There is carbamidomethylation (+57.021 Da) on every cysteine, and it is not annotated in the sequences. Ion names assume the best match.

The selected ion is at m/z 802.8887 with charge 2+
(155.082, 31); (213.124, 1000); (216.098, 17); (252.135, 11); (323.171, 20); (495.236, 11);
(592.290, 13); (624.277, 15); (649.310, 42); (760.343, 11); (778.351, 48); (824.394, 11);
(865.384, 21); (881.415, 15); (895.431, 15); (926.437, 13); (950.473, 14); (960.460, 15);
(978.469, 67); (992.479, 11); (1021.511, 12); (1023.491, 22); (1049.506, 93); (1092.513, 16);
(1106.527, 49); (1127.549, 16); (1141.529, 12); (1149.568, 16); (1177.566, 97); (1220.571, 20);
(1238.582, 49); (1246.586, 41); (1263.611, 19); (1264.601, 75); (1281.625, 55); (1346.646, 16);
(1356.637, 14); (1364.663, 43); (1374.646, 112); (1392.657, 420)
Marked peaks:
  213.124 y(2) +PP
  155.082 b(2) +GP
  252.135 b(3) +P
  649.310 b(6) +PYH
  778.351 b(7) +E
  865.384 b(8) +S
  978.469 b(9) +L
  1049.506 b(10) +A
  1106.527 b(11) +G
  1177.566 b(12) +A
  1264.601 b(13) +S
  1392.657 b(14) +Q
  323.171 y(3)-H2O
  1238.582 y(12)-H2O
  760.343 b(7)-H2O
  960.460 b(9)-H2O
  1246.586 b(13)-H2O
  1374.646 b(14)-H2O
  950.473 a(9)
  1021.511 a(10)
  1149.568 a(12)
  1364.663 a(14)
  216.098 SQ internal
  495.236 PPYH internal
  592.290 PPPYH internal
  624.277 PPYHE internal
Proposed peptide: GPPPYHESLAGASQPP (0.99)
Modifications: none; Calculated monoisotopic mass: 1603.7631 Da; Explained intensity: 90%; Bond coverage: 11 of 15; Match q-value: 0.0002; Neutral mass: 1603.763 Da; Order taken from the database: G1-P2, P4-H6

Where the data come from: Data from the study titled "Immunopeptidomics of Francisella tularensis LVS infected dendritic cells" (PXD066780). The peptides were measured without protease digestion. Spectrometer: Q Exactive.